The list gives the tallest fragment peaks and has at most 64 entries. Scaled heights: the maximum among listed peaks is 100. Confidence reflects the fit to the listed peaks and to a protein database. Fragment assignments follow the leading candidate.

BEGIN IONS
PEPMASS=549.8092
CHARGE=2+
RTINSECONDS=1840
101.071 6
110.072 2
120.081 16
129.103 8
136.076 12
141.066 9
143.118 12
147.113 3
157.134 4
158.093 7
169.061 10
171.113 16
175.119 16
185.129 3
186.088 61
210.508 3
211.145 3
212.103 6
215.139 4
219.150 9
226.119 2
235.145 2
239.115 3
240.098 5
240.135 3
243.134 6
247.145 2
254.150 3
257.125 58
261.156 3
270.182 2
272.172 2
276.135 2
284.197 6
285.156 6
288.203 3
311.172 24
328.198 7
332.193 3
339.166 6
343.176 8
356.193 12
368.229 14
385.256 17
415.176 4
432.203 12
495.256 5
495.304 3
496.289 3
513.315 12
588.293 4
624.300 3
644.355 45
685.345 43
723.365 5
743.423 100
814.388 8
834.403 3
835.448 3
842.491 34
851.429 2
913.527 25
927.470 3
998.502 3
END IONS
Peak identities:
y1	175.119
y2	288.203
y3	385.256
y4	513.315
y5	644.355
y6	743.423
y7	842.491
y8	913.527
b2	186.088
b3	257.125
b4	356.193
y3-NH3	368.229
y4-H2O	495.304
y4-NH3	496.289
b2-NH3	169.061
b3-H2O	239.115
b3-NH3	240.098
b4-NH3	339.166
a2	158.093
a4	328.198
internal PI	211.145
internal QP	226.119
internal AVV	270.182
internal NAV	285.156
Imm-Q	101.071
Interpretation: ANAVVMQPIR
Reliability: 99%
Runners-up: none close
Mods: none
Chemical formula: C47H83N15O13S
Calculated monoisotopic mass: 1097.6015 Da
Error: +2.1 ppm
Bonds covered: 8 of 9
Protein match: Metalloendopeptidase (LOC116297204, A0A6P8I0J0)
Position in protein: 214-223
Observed mass: 1097.604 Da
Order not shown by the fragments: A1-N2
Likely interfering peptide: VAIEPGVPC[Carbamidomethyl]R [z=2] - b2 171.113, b3 284.197, y3 432.203, y5 588.293, y6 685.345, y7 814.388, y8 927.470

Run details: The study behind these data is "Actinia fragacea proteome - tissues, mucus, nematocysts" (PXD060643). The material is from Actinia fragacea. Sample conditions: extract: SDT buffer protein extract, trypsin digest. Proteolysis: trypsin. Spectra from Q Exactive HF, fragmentation method HCD.